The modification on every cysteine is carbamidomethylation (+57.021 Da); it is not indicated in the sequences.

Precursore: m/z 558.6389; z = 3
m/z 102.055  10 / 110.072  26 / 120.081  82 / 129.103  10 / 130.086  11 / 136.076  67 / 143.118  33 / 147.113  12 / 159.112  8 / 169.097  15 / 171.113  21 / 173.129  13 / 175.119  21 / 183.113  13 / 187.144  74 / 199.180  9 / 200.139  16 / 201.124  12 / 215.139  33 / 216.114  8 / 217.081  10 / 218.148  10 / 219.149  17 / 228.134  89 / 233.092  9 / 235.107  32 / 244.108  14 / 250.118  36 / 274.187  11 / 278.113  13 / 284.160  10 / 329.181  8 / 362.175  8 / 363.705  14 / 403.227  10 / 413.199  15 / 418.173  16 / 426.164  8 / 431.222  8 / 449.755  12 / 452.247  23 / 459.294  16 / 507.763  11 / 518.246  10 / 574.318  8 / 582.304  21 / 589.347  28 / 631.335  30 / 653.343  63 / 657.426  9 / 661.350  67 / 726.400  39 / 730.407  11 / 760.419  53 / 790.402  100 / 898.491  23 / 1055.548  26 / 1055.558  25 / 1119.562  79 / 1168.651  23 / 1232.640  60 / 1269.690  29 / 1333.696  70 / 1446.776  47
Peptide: GGLLTLSELHAFM(+15.99)LR [99%]
Formula: C75H124N20O21S | Calculated monoisotopic mass: 1672.8971 Da | Mass error: -1.3 ppm | Matched intensity: 63% | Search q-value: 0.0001 | Protein: Hbae3 protein (hbae3, Q7ZYZ4) | Protein positions: 80-94 | Order not shown by the fragments: G1-L3, S7-E8, F12-L14
Interpreted peaks:
Imm-E: 102.055
Imm-H: 110.072
Imm-F: 120.081
int GL-CO: 143.118
int GL: 171.113
int LS-CO: 173.129
y1: 175.119
int LS-H2O: 183.113
int LT-CO: 187.144
a3: 200.139
int LS: 201.124
int LT: 215.139
int SE: 217.081
b3: 228.134
y7++: 452.247
y8-H2O++: 507.763
y4: 582.304
y5-CH4SO: 589.347
y5: 653.343
y6-CH4SO: 726.400
y6: 790.402
y9-CH4SO: 1055.558
y9: 1119.562
y10-CH4SO: 1168.651
y10: 1232.640
y11-CH4SO: 1269.690
y11: 1333.696
y12: 1446.776

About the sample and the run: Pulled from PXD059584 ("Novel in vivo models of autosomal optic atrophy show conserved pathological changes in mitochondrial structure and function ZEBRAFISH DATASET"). Source organism: Danio rerio. Sample conditions: material: larval heads. Digestion enzyme: trypsin. Acquisition instrument: Q Exactive. Multiply charged fragments may be listed at their singly charged m/z, since the data were charge-deconvoluted.